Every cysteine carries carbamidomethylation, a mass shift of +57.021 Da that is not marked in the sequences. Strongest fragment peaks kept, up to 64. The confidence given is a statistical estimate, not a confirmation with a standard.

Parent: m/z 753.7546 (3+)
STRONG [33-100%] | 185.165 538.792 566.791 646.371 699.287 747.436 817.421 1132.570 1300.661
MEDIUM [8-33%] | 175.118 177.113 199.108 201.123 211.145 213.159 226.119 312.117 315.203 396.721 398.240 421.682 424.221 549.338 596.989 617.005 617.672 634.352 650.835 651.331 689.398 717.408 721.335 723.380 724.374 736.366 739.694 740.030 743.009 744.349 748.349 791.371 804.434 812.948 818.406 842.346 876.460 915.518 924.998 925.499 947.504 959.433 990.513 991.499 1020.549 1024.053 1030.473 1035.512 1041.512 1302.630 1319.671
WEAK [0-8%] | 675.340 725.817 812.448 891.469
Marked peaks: y3+ +PAK = 315.203 | y6+ +PPH = 646.371 | y7+ +A = 717.408 | y8+ +S = 804.434 | y9+ +S = 891.469 | y11+ +SG = 1035.512 | y12+ +P = 1132.570 | y12++ = 566.791 | y14+ +PA = 1300.661 | y14++ = 650.835 | y17++ +PLL = 812.448 | y19++ +PQ = 924.998 | y21++ +PT = 1024.053 | b2+ +VL = 213.159 | y2-NH3+ = 201.123 | a2+ = 185.165 | int(PTPQ) = 424.221 | int(PQPLL) = 549.338 | int(PTPQPL) = 634.352 | y14++ M+1 = 651.331
Peptide call: VLPTPQPLLPAPSGSSAPPHPAK
ID confidence: 0.99
Not ruled out: none
Mods: none
Calculated monoisotopic mass: 2258.2423 Da
Mass error: -0.1 ppm
Cleavages seen: 11 of 22
Protein: BCL-6 corepressor-like protein 1 (BCORL1, Q5H9F3)
Protein positions: 560-582
Organism: Homo sapiens
Precursor neutral mass: 2258.242 Da
Residues whose order the peaks leave open: V1-L2, P3-T4, P5-Q6, P7-L9, P10-A11, S13-G14, P18-H20, P21-K23

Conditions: Biological source: Homo sapiens. The sample: strain: U2OS; treatment: hydroxyurea; time: 2 h; extract: His10-SUMO-2 conjugate purification (denaturing). The enzyme used for digestion was trypsin. How were the ions fragmented? By HCD.